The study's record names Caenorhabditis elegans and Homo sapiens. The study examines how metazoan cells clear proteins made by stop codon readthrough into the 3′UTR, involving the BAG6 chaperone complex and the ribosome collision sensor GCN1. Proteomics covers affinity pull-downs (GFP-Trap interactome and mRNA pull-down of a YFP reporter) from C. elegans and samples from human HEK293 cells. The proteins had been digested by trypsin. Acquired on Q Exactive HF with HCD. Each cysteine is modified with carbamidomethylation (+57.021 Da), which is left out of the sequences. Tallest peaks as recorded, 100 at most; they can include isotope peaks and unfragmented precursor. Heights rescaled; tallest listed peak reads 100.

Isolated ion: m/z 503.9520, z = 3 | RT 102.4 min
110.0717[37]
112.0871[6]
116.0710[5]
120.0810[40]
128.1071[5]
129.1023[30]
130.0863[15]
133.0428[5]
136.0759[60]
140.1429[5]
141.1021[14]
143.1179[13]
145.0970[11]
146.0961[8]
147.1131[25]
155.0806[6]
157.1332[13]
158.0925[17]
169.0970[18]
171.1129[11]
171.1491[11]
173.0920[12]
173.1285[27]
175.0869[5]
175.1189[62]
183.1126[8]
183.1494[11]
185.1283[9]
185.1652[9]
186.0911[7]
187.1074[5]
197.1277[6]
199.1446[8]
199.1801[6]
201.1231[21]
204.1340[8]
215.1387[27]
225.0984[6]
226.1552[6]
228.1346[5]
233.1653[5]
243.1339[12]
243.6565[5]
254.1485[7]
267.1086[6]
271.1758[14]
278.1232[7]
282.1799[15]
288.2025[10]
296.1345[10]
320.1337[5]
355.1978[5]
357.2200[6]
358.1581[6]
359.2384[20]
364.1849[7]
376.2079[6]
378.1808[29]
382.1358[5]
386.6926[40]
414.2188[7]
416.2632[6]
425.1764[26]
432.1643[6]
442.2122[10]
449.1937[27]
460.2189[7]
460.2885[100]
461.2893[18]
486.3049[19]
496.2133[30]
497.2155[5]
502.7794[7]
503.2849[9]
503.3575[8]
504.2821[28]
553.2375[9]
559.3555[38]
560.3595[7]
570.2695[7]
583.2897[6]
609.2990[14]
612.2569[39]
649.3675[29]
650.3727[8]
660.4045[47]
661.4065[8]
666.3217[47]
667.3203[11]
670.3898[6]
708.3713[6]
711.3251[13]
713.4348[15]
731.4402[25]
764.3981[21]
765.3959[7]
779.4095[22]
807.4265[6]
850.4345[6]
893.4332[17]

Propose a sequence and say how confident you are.
ASHEAIGLATVTALR
How sure: 0.99
Close rivals: none found

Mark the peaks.
110.07 is immonium H | 112.09 is immonium R-17 | 158.09 is y1-17 | 175.12 is y1 | 271.18 is y2-17 | 278.12 is b3-18 | 288.20 is y2 | 296.13 is b3 | 357.22 is y7-18^2 | 359.24 is y3 | 425.18 is b4 | 460.29 is y4 | 461.29 is y4 13C | 496.21 is b5 | 497.22 is b5 13C | 559.36 is y5 | 560.36 is y5 13C | 609.30 is b6 | 660.40 is y6 | 661.41 is y6 13C | 666.32 is b7 | 667.32 is b7 13C | 713.43 is y7-18 | 731.44 is y7 | 779.41 is b8 | 850.43 is b9

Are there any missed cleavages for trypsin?
Missed sites: 0.

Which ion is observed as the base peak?
At m/z 460.2885: y4, corresponding to the last 4 residues (TALR), charge 1+.

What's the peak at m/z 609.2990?
Ion: b6. m/z: 609.2990. Corresponds to the first 6 residues (ASHEAI), charge 1+.